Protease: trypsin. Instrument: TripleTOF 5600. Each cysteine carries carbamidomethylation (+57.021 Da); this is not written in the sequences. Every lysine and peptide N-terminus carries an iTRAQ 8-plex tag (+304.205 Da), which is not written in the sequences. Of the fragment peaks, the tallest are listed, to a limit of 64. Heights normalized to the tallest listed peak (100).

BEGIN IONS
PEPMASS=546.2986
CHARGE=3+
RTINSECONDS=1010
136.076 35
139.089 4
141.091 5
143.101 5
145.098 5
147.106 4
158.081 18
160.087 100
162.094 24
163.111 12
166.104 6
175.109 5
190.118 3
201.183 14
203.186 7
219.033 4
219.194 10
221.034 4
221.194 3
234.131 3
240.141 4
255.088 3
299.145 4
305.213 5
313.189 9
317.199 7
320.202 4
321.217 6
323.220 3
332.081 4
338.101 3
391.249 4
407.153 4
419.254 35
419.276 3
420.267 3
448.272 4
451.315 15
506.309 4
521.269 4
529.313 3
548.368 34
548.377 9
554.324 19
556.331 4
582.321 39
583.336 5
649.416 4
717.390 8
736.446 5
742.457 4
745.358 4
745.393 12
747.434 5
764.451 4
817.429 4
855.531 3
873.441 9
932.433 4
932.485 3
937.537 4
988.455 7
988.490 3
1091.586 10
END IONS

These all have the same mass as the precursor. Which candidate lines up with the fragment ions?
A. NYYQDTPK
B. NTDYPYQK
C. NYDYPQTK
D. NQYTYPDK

A; NYYQDTPK.

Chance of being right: 99%
Ion assignments: b2 at 582.321, b1 at 419.254, imm Y at 136.076, y2 at 548.368, a2 at 554.324, y1 at 451.315, b3 at 745.393, b4 at 873.441, a3 at 717.390, b5 at 988.455, cleaved tag at 305.213, y4 at 764.451, y3 at 649.416, YQD internal at 407.153